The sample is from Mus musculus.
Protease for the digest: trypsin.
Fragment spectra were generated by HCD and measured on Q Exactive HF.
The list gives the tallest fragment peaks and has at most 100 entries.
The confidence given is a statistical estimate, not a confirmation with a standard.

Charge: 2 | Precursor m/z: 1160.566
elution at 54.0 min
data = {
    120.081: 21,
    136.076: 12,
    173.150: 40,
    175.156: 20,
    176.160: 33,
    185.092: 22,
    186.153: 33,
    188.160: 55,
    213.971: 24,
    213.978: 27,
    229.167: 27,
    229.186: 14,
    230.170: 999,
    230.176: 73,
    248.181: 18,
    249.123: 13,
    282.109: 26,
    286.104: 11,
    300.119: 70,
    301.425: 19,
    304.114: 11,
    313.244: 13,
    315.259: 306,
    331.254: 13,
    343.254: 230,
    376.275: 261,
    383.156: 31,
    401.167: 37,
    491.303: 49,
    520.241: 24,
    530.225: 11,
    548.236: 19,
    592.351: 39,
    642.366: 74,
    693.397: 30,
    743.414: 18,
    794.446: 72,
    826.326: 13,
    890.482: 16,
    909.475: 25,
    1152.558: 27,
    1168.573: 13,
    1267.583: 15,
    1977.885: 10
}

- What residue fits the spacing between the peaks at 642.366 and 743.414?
  A residue mass of 101.048, that of threonine (T), matches the observed gap of 101.048.

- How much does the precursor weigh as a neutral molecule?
  It is 2319.117 Da, since (m/z − 1.00728) × 2 gives that value.

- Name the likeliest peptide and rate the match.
  - [TMT6plex]-IPSDTFYDNEDTTTDK[TMT6plex] (99%)

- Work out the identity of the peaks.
  whole tag (230.17), a1 (315.26), y1 (376.28), b1 (343.25), b4 (642.37), y5 (794.45), int(PSD) (300.12), y2 (491.30), y3 (592.35), int(PSDT) (401.17), y4 (693.40), y8 (1152.56), int(PSD-H2O) (282.11), y6 (909.48), int(PS) (185.09), Imm-F (120.08), int(PSDTF) (548.24), b5 (743.41), b6 (890.48), y9 (1267.58), b8 (1168.57), int(TF) (249.12), Imm-Y (136.08), int(SDT) (304.11), int(SDT-H2O) (286.10), y15 (1977.89)

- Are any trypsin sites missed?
  Missed sites: 0.

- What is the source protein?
  Dystroglycan 1 (Dag1, Q62165), residues 516 to 531; it is shared, with other genes numbering 1.

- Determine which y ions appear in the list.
  y1, y2, y3, y4, y5, y6, y8, y9 and y15.

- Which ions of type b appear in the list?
  b1, b4, b5, b6 and b8.